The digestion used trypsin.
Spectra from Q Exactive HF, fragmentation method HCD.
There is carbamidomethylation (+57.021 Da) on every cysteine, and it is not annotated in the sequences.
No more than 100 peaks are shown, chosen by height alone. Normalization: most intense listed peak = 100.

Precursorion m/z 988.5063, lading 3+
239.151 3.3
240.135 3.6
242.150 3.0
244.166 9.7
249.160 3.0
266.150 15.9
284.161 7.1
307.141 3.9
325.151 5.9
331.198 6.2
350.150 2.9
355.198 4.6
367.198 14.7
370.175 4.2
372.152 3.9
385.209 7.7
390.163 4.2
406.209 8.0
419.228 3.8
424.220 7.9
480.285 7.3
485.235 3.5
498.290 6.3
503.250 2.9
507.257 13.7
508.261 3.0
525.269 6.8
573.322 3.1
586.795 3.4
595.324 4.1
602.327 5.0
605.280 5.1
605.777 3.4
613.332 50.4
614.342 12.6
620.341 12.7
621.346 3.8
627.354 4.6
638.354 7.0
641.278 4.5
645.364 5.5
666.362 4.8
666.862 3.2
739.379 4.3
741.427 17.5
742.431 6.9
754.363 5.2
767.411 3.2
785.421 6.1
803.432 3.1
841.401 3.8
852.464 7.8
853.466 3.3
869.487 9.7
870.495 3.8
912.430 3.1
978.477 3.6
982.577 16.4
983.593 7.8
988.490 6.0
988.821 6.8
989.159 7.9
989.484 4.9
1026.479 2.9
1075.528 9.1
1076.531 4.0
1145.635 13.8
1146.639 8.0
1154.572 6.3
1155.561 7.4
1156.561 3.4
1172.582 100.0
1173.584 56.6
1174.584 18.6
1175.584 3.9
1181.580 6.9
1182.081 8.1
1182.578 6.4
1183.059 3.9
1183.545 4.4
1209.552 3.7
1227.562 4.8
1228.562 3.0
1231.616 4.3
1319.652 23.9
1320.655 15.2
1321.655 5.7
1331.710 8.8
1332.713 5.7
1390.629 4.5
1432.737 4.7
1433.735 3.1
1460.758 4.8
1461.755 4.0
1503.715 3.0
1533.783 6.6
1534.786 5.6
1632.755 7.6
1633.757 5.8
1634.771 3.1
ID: SSQSIVHTN[+0.9840]GNTYLEWYLQKPGQSPK
Probability correct: 0.70
Alternative assignments: SSQSIVHTNGN[+0.9840]TYLEWYLQKPGQSPK, 0.20
Precursor neutral mass: 2962.497 Da
Peak annotations under the best match: 1172.582 [y20-H2O²⁺] | 613.332 [y6] | 741.427 [y7] | 982.577 [y9] | 1145.635 [y10] | 244.166 [y2] | 869.487 [y8] | 1331.710 [y11] | 1182.081 [y20²⁺ 13C] | 1146.639 [y10 13C] | 989.159 [p³⁺ 13C2] | 852.464 [y8-NH3] | 1632.755 [b15] | 742.431 [y7 13C] | 1181.580 [y20²⁺] | 988.821 [p³⁺ 13C] | 1182.578 [y20²⁺ 13C2] | 331.198 [y3] | 988.490 [p³⁺] | 1633.757 [b15 13C] | 1332.713 [y11 13C] | 605.280 [b12-H2O²⁺] | 989.484 [p³⁺ 13C3] | 1227.562 [b12] | 666.362 [y11²⁺] | 1460.758 [y12] | 1390.629 [b13] | 739.379 [b7] | 390.163 [b4] | 370.175 [internal PGQS] | 595.324 [y6-H2O] | 1461.755 [y12 13C] | 372.152 [b4-H2O] | 870.495 [y8 13C] | 1209.552 [b12-H2O] | 485.235 [b5-H2O] | 605.777 [b12-H2O²⁺ 13C] | 853.466 [y8-NH3 13C] | 666.862 [y11²⁺ 13C] | 573.322 [y10²⁺] | 1634.771 [b15 13C2] | 242.150 [internal LQ] | 1503.715 [b14] | 1228.562 [b12 13C] | 503.250 [b5] | 350.150 [internal WY]